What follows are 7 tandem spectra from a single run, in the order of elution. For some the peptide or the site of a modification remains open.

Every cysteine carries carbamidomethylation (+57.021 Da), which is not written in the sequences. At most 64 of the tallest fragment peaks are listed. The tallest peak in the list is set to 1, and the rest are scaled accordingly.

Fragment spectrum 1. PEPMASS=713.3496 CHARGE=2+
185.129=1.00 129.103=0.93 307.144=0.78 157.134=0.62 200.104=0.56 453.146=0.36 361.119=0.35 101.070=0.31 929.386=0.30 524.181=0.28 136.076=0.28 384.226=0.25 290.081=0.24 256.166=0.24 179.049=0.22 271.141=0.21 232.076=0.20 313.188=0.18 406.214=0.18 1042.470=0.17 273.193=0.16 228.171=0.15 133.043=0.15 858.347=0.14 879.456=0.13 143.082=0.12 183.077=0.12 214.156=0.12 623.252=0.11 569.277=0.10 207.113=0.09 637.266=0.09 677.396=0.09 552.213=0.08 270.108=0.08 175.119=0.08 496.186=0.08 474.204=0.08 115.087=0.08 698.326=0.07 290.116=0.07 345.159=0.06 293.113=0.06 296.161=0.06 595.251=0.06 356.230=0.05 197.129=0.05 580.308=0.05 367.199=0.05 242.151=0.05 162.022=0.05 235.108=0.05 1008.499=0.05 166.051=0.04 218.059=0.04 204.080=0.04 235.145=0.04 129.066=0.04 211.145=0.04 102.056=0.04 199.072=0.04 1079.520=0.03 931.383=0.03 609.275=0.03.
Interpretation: LAAQIACEYVKC [99%]
Peak annotations:
185.129=1.00(b2) 129.103=0.93(?) 307.144=0.78(y2) 157.134=0.62(a2) 200.104=0.56(int(AQ)) 453.146=0.36(int(CEY)) 361.119=0.35(int(ACE)) 101.070=0.31(immonium Q) 929.386=0.30(y7) 524.181=0.28(int(ACEY)) 136.076=0.28(immonium Y) 384.226=0.25(b4) 290.081=0.24(int(CE)) 256.166=0.24(b3) 179.049=0.22(y1) 271.141=0.21(int(AAQ)) 232.076=0.20(int(AC)) 313.188=0.18(int(AQI)) 406.214=0.18(y3) 1042.470=0.17(y8) 273.193=0.16(?) 228.171=0.15(a3) 133.043=0.15(immonium C(cam)) 858.347=0.14(y6) 879.456=0.13(?) 143.082=0.12(int(AA)) 183.077=0.12(?) 214.156=0.12(int(QI-CO)) 623.252=0.11(?) 569.277=0.10(y4) 207.113=0.09(?) 637.266=0.09(?) 677.396=0.09(?) 552.213=0.08(int(CEYV)) 270.108=0.08(?) 175.119=0.08(?) 496.186=0.08(?) 474.204=0.08(int(IACE)) 115.087=0.08(int(AA-CO)) 698.326=0.07(y5) 290.116=0.07(y2-NH3) 345.159=0.06(int(IAC)) 293.113=0.06(int(EY)) 296.161=0.06(?) 595.251=0.06(?) 356.230=0.05(a4) 197.129=0.05(?) 580.308=0.05(?) 367.199=0.05(b4-NH3) 242.151=0.05(int(QI)) 162.022=0.05(?) 235.108=0.05(?) 1008.499=0.05(?) 166.051=0.04(?) 218.059=0.04(?) 204.080=0.04(int(AC-CO)) 235.145=0.04(?) 129.066=0.04(?) 211.145=0.04(?) 102.056=0.04(immonium E) 199.072=0.04(?) 1079.520=0.03(?) 931.383=0.03(?) 609.275=0.03(?).

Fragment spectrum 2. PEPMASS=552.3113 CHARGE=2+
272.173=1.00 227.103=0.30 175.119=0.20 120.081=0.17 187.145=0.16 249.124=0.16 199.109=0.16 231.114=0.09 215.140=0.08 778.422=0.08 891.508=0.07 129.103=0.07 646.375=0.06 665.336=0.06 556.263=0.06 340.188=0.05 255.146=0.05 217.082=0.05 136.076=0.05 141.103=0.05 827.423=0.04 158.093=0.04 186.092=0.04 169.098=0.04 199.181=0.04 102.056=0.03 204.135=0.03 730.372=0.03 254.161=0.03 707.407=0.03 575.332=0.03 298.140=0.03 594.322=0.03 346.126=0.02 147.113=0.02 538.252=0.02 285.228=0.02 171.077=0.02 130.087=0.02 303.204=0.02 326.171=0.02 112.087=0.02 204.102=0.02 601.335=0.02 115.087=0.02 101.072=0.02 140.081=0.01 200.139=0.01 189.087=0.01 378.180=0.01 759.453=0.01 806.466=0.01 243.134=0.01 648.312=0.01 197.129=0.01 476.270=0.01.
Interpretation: APEVIGSFVGK [90%]
Peak annotations:
272.173=1.00(?) 227.103=0.30(?) 175.119=0.20(?) 120.081=0.17(immonium F) 187.145=0.16(?) 249.124=0.16(?) 199.109=0.16(?) 231.114=0.09(?) 215.140=0.08(?) 778.422=0.08(?) 891.508=0.07(?) 129.103=0.07(y1-H2O) 646.375=0.06(?) 665.336=0.06(?) 556.263=0.06(?) 340.188=0.05(?) 255.146=0.05(?) 217.082=0.05(?) 136.076=0.05(?) 141.103=0.05(a2) 827.423=0.04(?) 158.093=0.04(?) 186.092=0.04(?) 169.098=0.04(b2) 199.181=0.04(?) 102.056=0.03(immonium E) 204.135=0.03(y2) 730.372=0.03(?) 254.161=0.03(?) 707.407=0.03(y7) 575.332=0.03(?) 298.140=0.03(b3) 594.322=0.03(y6) 346.126=0.02(?) 147.113=0.02(y1) 538.252=0.02(?) 285.228=0.02(?) 171.077=0.02(?) 130.087=0.02(y1-NH3) 303.204=0.02(y3) 326.171=0.02(?) 112.087=0.02(?) 204.102=0.02(?) 601.335=0.02(?) 115.087=0.02(?) 101.072=0.02(?) 140.081=0.01(?) 200.139=0.01(?) 189.087=0.01(?) 378.180=0.01(?) 759.453=0.01(?) 806.466=0.01(y8) 243.134=0.01(?) 648.312=0.01(?) 197.129=0.01(?) 476.270=0.01(?).

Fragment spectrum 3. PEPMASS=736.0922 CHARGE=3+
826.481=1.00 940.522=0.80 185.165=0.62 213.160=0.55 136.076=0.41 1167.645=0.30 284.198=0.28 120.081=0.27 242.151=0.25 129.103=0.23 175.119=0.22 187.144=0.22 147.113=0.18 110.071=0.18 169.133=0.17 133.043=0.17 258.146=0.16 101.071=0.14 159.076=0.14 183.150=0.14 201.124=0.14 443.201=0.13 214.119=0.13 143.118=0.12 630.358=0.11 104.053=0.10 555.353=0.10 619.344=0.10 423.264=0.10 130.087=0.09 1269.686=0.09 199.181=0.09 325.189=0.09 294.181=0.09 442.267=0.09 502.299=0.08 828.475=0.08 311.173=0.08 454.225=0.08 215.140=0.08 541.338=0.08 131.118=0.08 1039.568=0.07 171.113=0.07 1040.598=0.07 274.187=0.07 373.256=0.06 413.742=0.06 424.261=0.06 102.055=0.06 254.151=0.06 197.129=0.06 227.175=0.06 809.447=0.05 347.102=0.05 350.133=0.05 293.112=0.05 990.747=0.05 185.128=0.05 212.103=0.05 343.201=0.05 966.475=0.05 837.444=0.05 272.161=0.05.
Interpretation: IVALSAVVNATGAVNPVQEVVR [99%]
Peak annotations:
826.481=1.00(y7) 940.522=0.80(y8) 185.165=0.62(a2) 213.160=0.55(b2) 136.076=0.41(?) 1167.645=0.30(y11) 284.198=0.28(b3) 120.081=0.27(?) 242.151=0.25(?) 129.103=0.23(?) 175.119=0.22(y1) 187.144=0.22(?) 147.113=0.18(?) 110.071=0.18(?) 169.133=0.17(int(PV-CO)) 133.043=0.17(?) 258.146=0.16(int(SAV)) 101.071=0.14(immonium Q) 159.076=0.14(int(SA)) 183.150=0.14(?) 201.124=0.14(int(LS)) 443.201=0.13(?) 214.119=0.13(int(VN)) 143.118=0.12(int(VA-CO)) 630.358=0.11(y5) 104.053=0.10(?) 555.353=0.10(b6) 619.344=0.10(?) 423.264=0.10(?) 130.087=0.09(?) 1269.686=0.09(?) 199.181=0.09(?) 325.189=0.09(int(PVQ)) 294.181=0.09(?) 442.267=0.09(?) 502.299=0.08(y4) 828.475=0.08(?) 311.173=0.08(int(VNP)) 454.225=0.08(?) 215.140=0.08(?) 541.338=0.08(?) 131.118=0.08(?) 1039.568=0.07(?) 171.113=0.07(int(VA)) 1040.598=0.07(?) 274.187=0.07(y2) 373.256=0.06(y3) 413.742=0.06(y7 2+) 424.261=0.06(?) 102.055=0.06(immonium E) 254.151=0.06(int(ALS-H2O)) 197.129=0.06(int(PV)) 227.175=0.06(?) 809.447=0.05(y7-NH3) 347.102=0.05(?) 350.133=0.05(?) 293.112=0.05(?) 990.747=0.05(?) 185.128=0.05(int(AL)) 212.103=0.05(int(NP)) 343.201=0.05(?) 966.475=0.05(?) 837.444=0.05(?) 272.161=0.05(int(ALS)).

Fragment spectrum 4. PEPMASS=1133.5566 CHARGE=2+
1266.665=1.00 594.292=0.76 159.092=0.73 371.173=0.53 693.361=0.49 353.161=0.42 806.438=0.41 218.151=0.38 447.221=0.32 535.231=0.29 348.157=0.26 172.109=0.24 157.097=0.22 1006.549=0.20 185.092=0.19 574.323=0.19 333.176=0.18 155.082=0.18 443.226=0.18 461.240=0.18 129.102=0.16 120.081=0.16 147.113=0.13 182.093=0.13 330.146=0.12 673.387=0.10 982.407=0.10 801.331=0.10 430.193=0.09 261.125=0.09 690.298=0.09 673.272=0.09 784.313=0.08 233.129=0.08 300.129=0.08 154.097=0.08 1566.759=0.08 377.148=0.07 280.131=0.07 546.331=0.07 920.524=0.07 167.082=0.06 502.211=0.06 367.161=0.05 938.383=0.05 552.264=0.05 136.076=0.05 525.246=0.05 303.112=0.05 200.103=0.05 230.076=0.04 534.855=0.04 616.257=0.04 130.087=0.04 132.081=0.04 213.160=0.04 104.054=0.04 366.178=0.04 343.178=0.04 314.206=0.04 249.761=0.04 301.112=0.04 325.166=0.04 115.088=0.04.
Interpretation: QAPSWMNGQPYSIIVFNDAK [99%]
Peak annotations:
1266.665=1.00(y11) 594.292=0.76(y5) 159.092=0.73(immonium W) 371.173=0.53(int(PSW)) 693.361=0.49(y6) 353.161=0.42(int(PSW-H2O)) 806.438=0.41(y7) 218.151=0.38(y2) 447.221=0.32(y4) 535.231=0.29(?) 348.157=0.26(int(PYS)) 172.109=0.24(a2) 157.097=0.22(int(PS-CO)) 1006.549=0.20(y9) 185.092=0.19(int(PS)) 574.323=0.19(int(PYSII)) 333.176=0.18(y3) 155.082=0.18(?) 443.226=0.18(?) 461.240=0.18(int(PYSI)) 129.102=0.16(y1-H2O) 120.081=0.16(immonium F) 147.113=0.13(y1) 182.093=0.13(b2-H2O) 330.146=0.12(int(PYS-H2O)) 673.387=0.10(?) 982.407=0.10(b9-H2O) 801.331=0.10(?) 430.193=0.09(y4-NH3) 261.125=0.09(int(PY)) 690.298=0.09(?) 673.272=0.09(?) 784.313=0.08(?) 233.129=0.08(int(PY-CO)) 300.129=0.08(int(NGQ)) 154.097=0.08(?) 1566.759=0.08(?) 377.148=0.07(int(FND)) 280.131=0.07(b3-NH3) 546.331=0.07(?) 920.524=0.07(?) 167.082=0.06(int(PS-H2O)) 502.211=0.06(int(PSWM)) 367.161=0.05(b4-NH3) 938.383=0.05(?) 552.264=0.05(b5-H2O) 136.076=0.05(immonium Y) 525.246=0.05(?) 303.112=0.05(int(MNG)) 200.103=0.05(b2) 230.076=0.04(int(ND)) 534.855=0.04(?) 616.257=0.04(int(PSWMN)) 130.087=0.04(y1-NH3) 132.081=0.04(?) 213.160=0.04(int(IV)) 104.054=0.04(immonium M) 366.178=0.04(b4-H2O) 343.178=0.04(?) 314.206=0.04(int(SII)) 249.761=0.04(?) 301.112=0.04(int(NDA)) 325.166=0.04(?) 115.088=0.04(?).

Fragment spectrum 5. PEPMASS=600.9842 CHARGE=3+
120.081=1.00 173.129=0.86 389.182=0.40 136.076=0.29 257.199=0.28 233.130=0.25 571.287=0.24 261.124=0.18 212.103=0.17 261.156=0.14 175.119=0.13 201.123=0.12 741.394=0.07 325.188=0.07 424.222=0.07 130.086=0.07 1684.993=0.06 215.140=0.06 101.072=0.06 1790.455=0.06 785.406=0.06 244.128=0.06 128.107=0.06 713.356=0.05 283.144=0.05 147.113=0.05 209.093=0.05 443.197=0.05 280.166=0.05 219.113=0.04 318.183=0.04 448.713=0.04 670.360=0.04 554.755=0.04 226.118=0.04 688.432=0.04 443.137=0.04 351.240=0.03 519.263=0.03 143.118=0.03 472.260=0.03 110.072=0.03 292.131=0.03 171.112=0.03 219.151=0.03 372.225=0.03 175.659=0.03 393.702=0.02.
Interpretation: SIPYQPNIFAVFYNK [99%]
Peak annotations:
120.081=1.00(immonium F) 173.129=0.86(a2) 389.182=0.40(int(PYQ)) 136.076=0.29(immonium Y) 257.199=0.28(?) 233.130=0.25(int(PY-CO)) 571.287=0.24(y4) 261.124=0.18(int(PY)) 212.103=0.17(int(PN)) 261.156=0.14(y2) 175.119=0.13(?) 201.123=0.12(b2) 741.394=0.07(y6) 325.188=0.07(int(PNI)) 424.222=0.07(y3) 130.086=0.07(y1-NH3) 1684.993=0.06(?) 215.140=0.06(?) 101.072=0.06(immonium Q) 1790.455=0.06(?) 785.406=0.06(?) 244.128=0.06(y2-NH3) 128.107=0.06(?) 713.356=0.05(?) 283.144=0.05(?) 147.113=0.05(y1) 209.093=0.05(?) 443.197=0.05(?) 280.166=0.05(b3-H2O) 219.113=0.04(int(FA)) 318.183=0.04(int(FAV)) 448.713=0.04(?) 670.360=0.04(y5) 554.755=0.04(?) 226.118=0.04(int(QP)) 688.432=0.04(?) 443.137=0.04(?) 351.240=0.03(?) 519.263=0.03(?) 143.118=0.03(int(AV-CO)) 472.260=0.03(int(PNIF)) 110.072=0.03(?) 292.131=0.03(int(YQ)) 171.112=0.03(int(AV)) 219.151=0.03(?) 372.225=0.03(?) 175.659=0.03(?) 393.702=0.02(?).

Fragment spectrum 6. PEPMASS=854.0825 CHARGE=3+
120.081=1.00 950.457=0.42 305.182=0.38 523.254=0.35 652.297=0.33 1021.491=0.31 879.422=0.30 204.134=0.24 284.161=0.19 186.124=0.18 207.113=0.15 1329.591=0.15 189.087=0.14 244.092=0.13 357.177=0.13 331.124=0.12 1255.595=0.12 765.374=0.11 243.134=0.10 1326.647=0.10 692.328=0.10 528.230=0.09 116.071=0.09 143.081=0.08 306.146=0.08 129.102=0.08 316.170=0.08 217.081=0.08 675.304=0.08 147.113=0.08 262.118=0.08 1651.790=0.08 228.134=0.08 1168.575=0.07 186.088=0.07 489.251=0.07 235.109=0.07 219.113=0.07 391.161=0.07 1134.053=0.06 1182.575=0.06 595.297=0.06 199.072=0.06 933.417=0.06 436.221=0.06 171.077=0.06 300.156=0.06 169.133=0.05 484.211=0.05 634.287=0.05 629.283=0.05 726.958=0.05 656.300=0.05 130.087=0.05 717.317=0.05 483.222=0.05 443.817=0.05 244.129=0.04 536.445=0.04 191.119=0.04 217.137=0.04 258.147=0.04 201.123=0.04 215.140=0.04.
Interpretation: STLENFLSENVASFAANLESMTGK [99%]
Peak annotations:
120.081=1.00(immonium F) 950.457=0.42(y9) 305.182=0.38(y3) 523.254=0.35(y5) 652.297=0.33(y6) 1021.491=0.31(b9) 879.422=0.30(y8) 204.134=0.24(y2) 284.161=0.19(b3-H2O) 186.124=0.18(y2-H2O) 207.113=0.15(int(SF-CO)) 1329.591=0.15(?) 189.087=0.14(b2) 244.092=0.13(int(EN)) 357.177=0.13(int(LEN)) 331.124=0.12(int(SEN)) 1255.595=0.12(y12) 765.374=0.11(y7) 243.134=0.10(int(LE)) 1326.647=0.10(y13) 692.328=0.10(b6) 528.230=0.09(b5-NH3) 116.071=0.09(?) 143.081=0.08(int(AA)) 306.146=0.08(int(ASF)) 129.102=0.08(y1-H2O) 316.170=0.08(?) 217.081=0.08(int(SE)) 675.304=0.08(b6-NH3) 147.113=0.08(y1) 262.118=0.08(int(NF)) 1651.790=0.08(?) 228.134=0.08(int(NL)) 1168.575=0.07(y11) 186.088=0.07(int(AN)) 489.251=0.07(?) 235.109=0.07(int(SF)) 219.113=0.07(int(FA)) 391.161=0.07(int(ENF)) 1134.053=0.06(?) 1182.575=0.06(?) 595.297=0.06(?) 199.072=0.06(int(SE-H2O)) 933.417=0.06(?) 436.221=0.06(y4) 171.077=0.06(b2-H2O) 300.156=0.06(?) 169.133=0.05(?) 484.211=0.05(?) 634.287=0.05(y6-H2O) 629.283=0.05(?) 726.958=0.05(?) 656.300=0.05(?) 130.087=0.05(y1-NH3) 717.317=0.05(?) 483.222=0.05(?) 443.817=0.05(?) 244.129=0.04(?) 536.445=0.04(?) 191.119=0.04(int(FA-CO)) 217.137=0.04(?) 258.147=0.04(int(VAS)) 201.123=0.04(int(LS)) 215.140=0.04(int(TL)).

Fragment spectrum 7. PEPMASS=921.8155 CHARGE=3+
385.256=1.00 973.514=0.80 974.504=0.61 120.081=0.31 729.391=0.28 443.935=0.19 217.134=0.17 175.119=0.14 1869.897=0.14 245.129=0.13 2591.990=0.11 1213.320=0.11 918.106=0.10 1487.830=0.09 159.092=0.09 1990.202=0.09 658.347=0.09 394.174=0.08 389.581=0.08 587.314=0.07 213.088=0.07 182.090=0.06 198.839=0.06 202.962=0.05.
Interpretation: AGPANFIMGLSFITEGAIPFAASDPLR [60%]
Peak annotations:
385.256=1.00(y3) 973.514=0.80(y9) 974.504=0.61(?) 120.081=0.31(immonium F) 729.391=0.28(y7) 443.935=0.19(?) 217.134=0.17(int(PF-CO)) 175.119=0.14(y1) 1869.897=0.14(?) 245.129=0.13(int(PF)) 2591.990=0.11(?) 1213.320=0.11(?) 918.106=0.10(?) 1487.830=0.09(?) 159.092=0.09(?) 1990.202=0.09(?) 658.347=0.09(y6) 394.174=0.08(b5-NH3) 389.581=0.08(?) 587.314=0.07(y5) 213.088=0.07(int(DP)) 182.090=0.06(?) 198.839=0.06(?) 202.962=0.05(?).

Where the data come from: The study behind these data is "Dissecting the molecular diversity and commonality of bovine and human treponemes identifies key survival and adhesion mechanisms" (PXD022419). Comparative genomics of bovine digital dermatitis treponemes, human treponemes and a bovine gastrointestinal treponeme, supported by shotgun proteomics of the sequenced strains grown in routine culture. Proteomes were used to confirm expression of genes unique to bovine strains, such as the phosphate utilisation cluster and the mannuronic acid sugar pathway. Experimental condition: material: cell pellet. The peptides result from digestion with trypsin. Instrument: Q Exactive.